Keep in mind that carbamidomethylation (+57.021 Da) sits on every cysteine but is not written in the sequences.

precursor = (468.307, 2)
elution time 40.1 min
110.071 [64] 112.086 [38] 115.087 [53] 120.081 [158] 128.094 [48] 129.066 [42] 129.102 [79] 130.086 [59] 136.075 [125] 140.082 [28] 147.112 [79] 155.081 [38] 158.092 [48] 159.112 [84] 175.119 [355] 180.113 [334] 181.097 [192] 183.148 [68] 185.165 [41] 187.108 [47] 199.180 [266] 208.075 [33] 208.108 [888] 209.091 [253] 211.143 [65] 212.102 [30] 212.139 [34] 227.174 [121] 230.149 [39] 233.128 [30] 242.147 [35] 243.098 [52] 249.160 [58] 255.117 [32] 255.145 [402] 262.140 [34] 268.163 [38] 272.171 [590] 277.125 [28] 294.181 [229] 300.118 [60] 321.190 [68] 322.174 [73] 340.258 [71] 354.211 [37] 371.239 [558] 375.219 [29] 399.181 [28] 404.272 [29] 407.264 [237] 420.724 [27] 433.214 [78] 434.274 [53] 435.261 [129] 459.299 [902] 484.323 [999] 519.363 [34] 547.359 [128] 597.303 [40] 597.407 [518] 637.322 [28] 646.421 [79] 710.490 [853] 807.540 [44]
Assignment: QPLLLVPR
Chance of being right: 0.99
PTMs: none; Elemental formula: C44H78N12O10; Theoretical neutral mass: 934.5964 Da; Intensity explained: 74%; Cleavages seen: 7 of 7; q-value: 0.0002; Stretches of unproven order: none
Labelled peaks: 175.12: y1+; 272.17: y2+; 371.24: y3+; 484.32: y4+; 597.41: y5+; 710.49: y6+; 807.54: y7+; 404.27: y7++; 158.09: y1-NH3+; 255.15: y2-NH3+; 354.21: y3-NH3+; 208.11: b2-H2O+; 209.09: b2-NH3+; 321.19: b3-H2O+; 322.17: b3-NH3+; 434.27: b4-H2O+; 435.26: b4-NH3+; 547.36: b5-H2O+; 646.42: b6-H2O+; 459.30: parent-H2O++; 183.15: internal PL-CO; 199.18: internal LL-CO; 211.14: internal PL; 227.17: internal LL; 340.26: internal LLL; 112.09: R-NH3 immonium

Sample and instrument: Enzyme: trypsin. Instrument: Q Exactive; fragmentation: HCD.